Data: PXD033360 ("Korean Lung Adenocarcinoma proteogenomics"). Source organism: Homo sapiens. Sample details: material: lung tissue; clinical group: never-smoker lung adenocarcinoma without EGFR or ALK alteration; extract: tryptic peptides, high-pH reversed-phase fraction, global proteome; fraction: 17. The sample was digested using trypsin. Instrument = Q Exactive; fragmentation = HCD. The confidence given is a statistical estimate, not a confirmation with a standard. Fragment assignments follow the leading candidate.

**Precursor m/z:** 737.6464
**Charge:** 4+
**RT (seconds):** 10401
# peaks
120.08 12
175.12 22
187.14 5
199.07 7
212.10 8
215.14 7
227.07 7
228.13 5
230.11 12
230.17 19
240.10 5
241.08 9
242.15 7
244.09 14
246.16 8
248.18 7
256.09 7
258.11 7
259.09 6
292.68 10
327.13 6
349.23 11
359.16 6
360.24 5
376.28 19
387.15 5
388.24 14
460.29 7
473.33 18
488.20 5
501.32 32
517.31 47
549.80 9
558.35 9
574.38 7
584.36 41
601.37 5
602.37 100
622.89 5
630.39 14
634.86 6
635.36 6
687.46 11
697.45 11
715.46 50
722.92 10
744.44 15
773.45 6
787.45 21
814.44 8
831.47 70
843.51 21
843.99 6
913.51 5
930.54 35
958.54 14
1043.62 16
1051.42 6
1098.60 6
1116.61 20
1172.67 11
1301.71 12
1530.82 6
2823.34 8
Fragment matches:
175.12	y1
246.16	y2
460.29	y4
517.31	y5
630.39	y6
744.44	y7
831.47	y8
930.54	y9
1043.62	y10
1172.67	y11
1301.71	y12
1530.82	y14
388.24	b2
501.32	b3
602.37	b4
715.46	b5
843.51	b6
958.54	b7
1116.61	b9
814.44	y8-NH3
913.51	y9-NH3
584.36	b4-H2O
697.45	b5-H2O
1098.60	b9-H2O
360.24	a2
473.33	a3
574.38	a4
687.46	a5
187.14	internal TI-CO
212.10	internal TQ-H2O
215.14	internal TI
228.13	internal NL
230.11	internal TQ
240.10	internal QE-H2O
241.08	internal EE-H2O
242.15	internal IQ
244.09	internal QD
258.11	internal QE
259.09	internal EE
359.16	internal TQE
387.15	internal QEE
488.20	internal TQEE
230.17	intact tag
Potential peptides:
  [TMT6plex]-GTITIQDTGIGMTQEELVSNLGTIAR, near certain
Modifications: a TMT 6/10/11-plex tag on the N-terminus; Calculated monoisotopic mass: 2946.5535 Da; Precursor mass error: +1.0 ppm; Intensity explained: 80%; Backbone bonds with an ion: 19 of 25; Protein: Heat shock protein 75 kDa, mitochondrial (TRAP1, Q12931); Residues: 152-177; Measured neutral mass: 2946.556 Da; Order taken from the database: G1-T2, T8-G9, I10-M12, T13-Q14, T23-I24